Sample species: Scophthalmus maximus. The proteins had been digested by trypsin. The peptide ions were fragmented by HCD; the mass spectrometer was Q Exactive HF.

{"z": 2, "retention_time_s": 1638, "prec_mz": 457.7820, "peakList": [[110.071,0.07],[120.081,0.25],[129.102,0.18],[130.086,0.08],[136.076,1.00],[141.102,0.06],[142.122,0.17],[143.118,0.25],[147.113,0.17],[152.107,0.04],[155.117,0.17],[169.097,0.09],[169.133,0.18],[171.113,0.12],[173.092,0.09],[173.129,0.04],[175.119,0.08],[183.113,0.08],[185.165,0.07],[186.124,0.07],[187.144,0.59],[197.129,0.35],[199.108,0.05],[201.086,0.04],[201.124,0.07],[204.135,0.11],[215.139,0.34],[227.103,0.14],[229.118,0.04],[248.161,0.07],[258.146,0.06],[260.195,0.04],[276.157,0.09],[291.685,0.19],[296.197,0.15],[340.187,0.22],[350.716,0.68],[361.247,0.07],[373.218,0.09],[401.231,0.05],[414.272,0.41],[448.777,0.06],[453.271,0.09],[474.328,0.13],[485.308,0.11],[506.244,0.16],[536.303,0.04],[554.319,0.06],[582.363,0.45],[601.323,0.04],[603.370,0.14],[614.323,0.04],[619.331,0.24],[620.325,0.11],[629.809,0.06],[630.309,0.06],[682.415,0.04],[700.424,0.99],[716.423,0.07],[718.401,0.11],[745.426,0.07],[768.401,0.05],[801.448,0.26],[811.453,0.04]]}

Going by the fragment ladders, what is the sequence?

Given a precursor m/z of 457.7820 and a charge of 2+, the neutral mass equals 913.549 Da.

y ions in order from the C-terminus, measured from water plus a proton (19.018):
y1 147.113: +128.095 = K
y2 248.161: +101.048 = T
y3 361.247: +113.086 = L/I
y4 474.328: +113.081 = L/I
y5 603.370: +129.042 = E
y6 700.424: +97.054 = P
How far from the last y ion to MH+? 214.13 = maybe L/I + T; order not shown

Beginning at a proton (1.007), read the b ions from the N-terminus:
b2 215.139: +214.132 = maybe L/I + T; order not shown
b(n) 554.319: +339.180 = an unassigned stretch
The whole peptide (MH+ - H2O) lies 342.23 above the last b ion, matching an unassigned stretch

The steps fix <214.132>PELLTK, where a mass stands for residues that they leave open. L = Leu or Ile.

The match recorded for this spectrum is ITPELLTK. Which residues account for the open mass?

214.132 = IT (calculated 214.132)
Whole peptide: calculated 913.548 Da, measured 913.549.

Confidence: 99%
Fragment annotation: 129.10 y(1)-H2O, 130.09 y(1)-NH3, 147.11 y(1), 187.14 a(2), 197.13 b(2)-H2O, 215.14 b(2), 248.16 y(2), 340.19 int. PEL, 350.72 y(6)++, 361.25 y(3), 448.78 parent-H2O++, 453.27 int. PELL, 474.33 y(4), 536.30 b(5)-H2O, 554.32 b(5), 603.37 y(5), 682.42 y(6)-H2O, 700.42 y(6)